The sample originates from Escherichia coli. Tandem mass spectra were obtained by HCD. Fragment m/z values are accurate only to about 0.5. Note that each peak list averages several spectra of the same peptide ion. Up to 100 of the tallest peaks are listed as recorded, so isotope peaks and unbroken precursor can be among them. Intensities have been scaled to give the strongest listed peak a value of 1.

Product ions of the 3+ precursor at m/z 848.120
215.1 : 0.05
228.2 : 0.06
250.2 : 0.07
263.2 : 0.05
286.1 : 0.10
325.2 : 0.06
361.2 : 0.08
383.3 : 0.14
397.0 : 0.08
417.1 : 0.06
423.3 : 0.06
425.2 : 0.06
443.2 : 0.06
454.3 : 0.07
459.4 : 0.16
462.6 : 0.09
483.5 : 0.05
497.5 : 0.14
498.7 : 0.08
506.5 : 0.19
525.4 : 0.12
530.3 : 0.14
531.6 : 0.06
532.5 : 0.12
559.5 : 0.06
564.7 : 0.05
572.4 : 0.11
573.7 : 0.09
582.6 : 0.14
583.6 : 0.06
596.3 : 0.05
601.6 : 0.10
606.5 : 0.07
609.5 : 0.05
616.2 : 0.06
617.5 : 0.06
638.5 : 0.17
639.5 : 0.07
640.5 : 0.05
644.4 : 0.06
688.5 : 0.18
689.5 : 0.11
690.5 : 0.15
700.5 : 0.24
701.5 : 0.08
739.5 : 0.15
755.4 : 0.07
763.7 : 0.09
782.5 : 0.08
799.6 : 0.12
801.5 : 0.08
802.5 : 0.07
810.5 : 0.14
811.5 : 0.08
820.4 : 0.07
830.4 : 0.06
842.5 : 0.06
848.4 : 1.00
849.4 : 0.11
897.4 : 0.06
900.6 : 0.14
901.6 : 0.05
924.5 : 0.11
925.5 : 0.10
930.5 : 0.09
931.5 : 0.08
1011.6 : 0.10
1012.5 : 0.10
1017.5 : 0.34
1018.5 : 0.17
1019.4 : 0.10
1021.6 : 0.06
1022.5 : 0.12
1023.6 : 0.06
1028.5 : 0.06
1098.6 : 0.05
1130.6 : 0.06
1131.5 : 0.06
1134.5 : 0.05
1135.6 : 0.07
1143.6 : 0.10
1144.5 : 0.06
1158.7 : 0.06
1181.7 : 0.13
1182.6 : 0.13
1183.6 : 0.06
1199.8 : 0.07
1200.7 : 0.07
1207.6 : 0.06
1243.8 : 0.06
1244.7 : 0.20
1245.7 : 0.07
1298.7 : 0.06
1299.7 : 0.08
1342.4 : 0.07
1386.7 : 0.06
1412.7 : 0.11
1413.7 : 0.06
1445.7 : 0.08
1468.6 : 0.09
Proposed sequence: RPSLALTANSSTVNISEL[Label:13C(6)]SAFTEK
Chance of being right: 99%
Modifications: a heavy SILAC label on L18
Theoretical neutral mass: 2541.3382 Da
Cleavages seen: 14 of 23
Species: Escherichia coli
Order not fixed by the main ion series: R1-L4, L18-K24
Explained peaks:
| m/z | ion |
|---|---|
| 1017.5 | y9 |
| 1244.7 | y11 |
| 506.5 | b10^2 |
| 1018.5 | y9 isotope |
| 638.5 | b6 |
| 739.5 | b7 |
| 810.5 | b8 |
| 525.4 | b5 |
| 924.5 | b9 |
| 1412.7 | b14 |
| 1011.6 | b10 |
| 930.5 | y8 |
| 763.7 | b15^2 |
| 811.5 | b8 isotope |
| 801.5 | y7 |
| 639.5 | b6 isotope |
| 1245.7 | y11 isotope |
| 1199.8 | b12 |
| 454.3 | b4 |
| 842.5 | p-H2O^3 |
| 1298.7 | b13 |
| 1413.7 | b14 isotope |
| 1130.6 | y10 |
| 1098.6 | b11 |